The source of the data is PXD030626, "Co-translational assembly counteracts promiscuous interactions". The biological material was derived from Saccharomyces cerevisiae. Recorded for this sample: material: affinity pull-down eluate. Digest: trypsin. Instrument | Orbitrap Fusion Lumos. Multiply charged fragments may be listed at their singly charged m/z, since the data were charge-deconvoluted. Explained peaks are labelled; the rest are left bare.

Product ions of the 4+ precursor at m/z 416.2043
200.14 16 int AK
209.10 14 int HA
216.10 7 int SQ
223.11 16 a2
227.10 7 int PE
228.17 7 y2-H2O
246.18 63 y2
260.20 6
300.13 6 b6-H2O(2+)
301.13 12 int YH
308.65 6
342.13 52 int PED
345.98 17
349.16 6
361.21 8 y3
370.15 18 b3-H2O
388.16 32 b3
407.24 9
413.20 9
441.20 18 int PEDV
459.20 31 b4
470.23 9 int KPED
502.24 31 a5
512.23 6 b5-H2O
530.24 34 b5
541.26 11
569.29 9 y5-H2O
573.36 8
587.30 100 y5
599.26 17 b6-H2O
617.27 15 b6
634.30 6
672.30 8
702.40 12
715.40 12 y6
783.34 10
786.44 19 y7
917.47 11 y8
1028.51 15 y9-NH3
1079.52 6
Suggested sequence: SYHAASQMAKPEDVK (confidence 0.99)
Modified residues: none | Mass error: +0.1 ppm | Backbone bonds with an ion: 10 of 14 | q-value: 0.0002 | From protein: T-complex protein 1 subunit alpha (TCP1, P12612) | Location: 479-493 | Taxon: Saccharomyces cerevisiae